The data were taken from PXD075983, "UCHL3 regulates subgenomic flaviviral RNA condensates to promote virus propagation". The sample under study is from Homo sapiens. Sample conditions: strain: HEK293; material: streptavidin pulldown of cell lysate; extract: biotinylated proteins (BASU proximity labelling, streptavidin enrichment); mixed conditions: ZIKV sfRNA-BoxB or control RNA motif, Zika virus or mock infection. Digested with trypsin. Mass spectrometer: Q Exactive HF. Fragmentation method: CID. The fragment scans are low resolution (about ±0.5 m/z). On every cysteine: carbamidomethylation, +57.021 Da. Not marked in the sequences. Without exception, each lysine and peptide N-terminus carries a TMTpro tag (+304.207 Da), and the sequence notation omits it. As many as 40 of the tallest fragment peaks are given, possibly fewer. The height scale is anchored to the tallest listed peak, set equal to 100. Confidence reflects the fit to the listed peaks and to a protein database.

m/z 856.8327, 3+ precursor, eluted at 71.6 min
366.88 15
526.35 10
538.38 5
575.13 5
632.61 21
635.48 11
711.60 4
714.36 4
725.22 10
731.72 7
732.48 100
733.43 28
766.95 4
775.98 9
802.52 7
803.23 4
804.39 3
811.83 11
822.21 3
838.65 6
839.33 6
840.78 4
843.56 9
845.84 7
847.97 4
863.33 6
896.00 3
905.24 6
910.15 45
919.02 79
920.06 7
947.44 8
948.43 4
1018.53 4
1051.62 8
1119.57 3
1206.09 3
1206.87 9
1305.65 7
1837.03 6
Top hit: SQVKPDSVTASQPPSK
Probability correct: 99%
Chemical formula: C94[13C]21H193N23[15N]6O35
Theoretical neutral mass: 2567.4741 Da
Mass error: +0.9 ppm
Explained intensity: 83%
Precursor neutral mass: 2567.476 Da
Residues the ladder does not order: S1-K4, S7-V8, S11-Q12, S15-K16
Peak labels: y(4) = 732.48 | b(12) 2+ = 919.02 | b(12)-H2O 2+ = 910.15 | y(4) 13C = 733.43 | b(6) 2+ = 632.61 | y(4) 2+ = 366.88 | y(3) = 635.48 | b(10) 2+ = 811.83 | b(4) 2+ = 526.35 | b(8) 2+ = 725.22 | y(5)-NH3 = 843.56 | b(9) 2+ = 775.98 | y(6) = 947.44 | b(4) = 1051.62 | b(10)-H2O 2+ = 802.52 | y(10) = 1305.65 | b(12) = 1837.03 | y(2) = 538.38 | b(5) 2+ = 575.13 | b(9)-H2O 2+ = 766.95 | y(4)-H2O = 714.36 | y(7) = 1018.53 | y(6) 13C = 948.43 | y(8) = 1119.57